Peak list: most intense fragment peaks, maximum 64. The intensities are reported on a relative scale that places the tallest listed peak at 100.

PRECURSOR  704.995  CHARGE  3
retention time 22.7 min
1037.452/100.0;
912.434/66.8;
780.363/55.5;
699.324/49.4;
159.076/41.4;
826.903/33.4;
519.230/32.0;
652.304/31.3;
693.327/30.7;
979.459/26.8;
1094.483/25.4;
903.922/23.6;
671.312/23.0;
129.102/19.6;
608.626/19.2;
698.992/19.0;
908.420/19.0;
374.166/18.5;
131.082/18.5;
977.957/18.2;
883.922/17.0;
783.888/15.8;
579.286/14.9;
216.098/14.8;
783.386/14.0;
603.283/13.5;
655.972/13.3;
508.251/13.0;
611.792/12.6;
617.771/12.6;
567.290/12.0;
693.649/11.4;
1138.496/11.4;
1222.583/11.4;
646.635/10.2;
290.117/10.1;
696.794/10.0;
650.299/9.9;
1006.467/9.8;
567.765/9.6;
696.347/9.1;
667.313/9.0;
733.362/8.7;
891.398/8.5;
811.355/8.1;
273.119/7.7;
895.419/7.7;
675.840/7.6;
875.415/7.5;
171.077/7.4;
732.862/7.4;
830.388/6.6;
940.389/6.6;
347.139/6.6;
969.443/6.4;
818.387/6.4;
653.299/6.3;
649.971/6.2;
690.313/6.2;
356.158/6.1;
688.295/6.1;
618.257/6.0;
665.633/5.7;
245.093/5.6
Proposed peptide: TGMGNSTNKKDAQSNAARDF
Reliability: 99%
Elemental formula: C84H137N29O33S
Monoisotopic mass: 2111.9654 Da
Backbone bonds with an ion: 16 of 19
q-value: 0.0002
Precursor neutral mass: 2111.963 Da
Assignments: 508.251 y4, 579.286 y5, 693.327 y6, 780.363 y7, 908.420 y8, 979.459 y9, 1094.483 y10, 1222.583 y11, 611.792 y11++, 675.840 y12++, 732.862 y13++, 783.386 y14++, 826.903 y15++, 883.922 y16++, 912.434 y17++, 608.626 y17+++, 977.957 y18++, 652.304 y18+++, 1006.467 y19++, 671.312 y19+++, 159.076 b2, 290.117 b3, 347.139 b4, 891.398 b9, 567.765 b11++, 603.283 b12++, 667.313 b13++, 818.387 y15-NH3++, 875.415 y16-NH3++, 903.922 y17-NH3++, 969.443 y18-NH3++, 131.082 a2, 698.992 precursor-H2O+++, 699.324 precursor-NH3+++, 216.098 internal TN, 273.119 internal SNA, 733.362 y13++ M+1, 783.888 y14++ M+1

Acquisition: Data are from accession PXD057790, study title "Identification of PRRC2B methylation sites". The sample comes from Homo sapiens. Recorded for this sample: strain: HEK 293T; extract: chymotrypsin digest. Peptides were produced with chymotrypsin as the protease. Fragmentation: HCD; instrument: Q Exactive.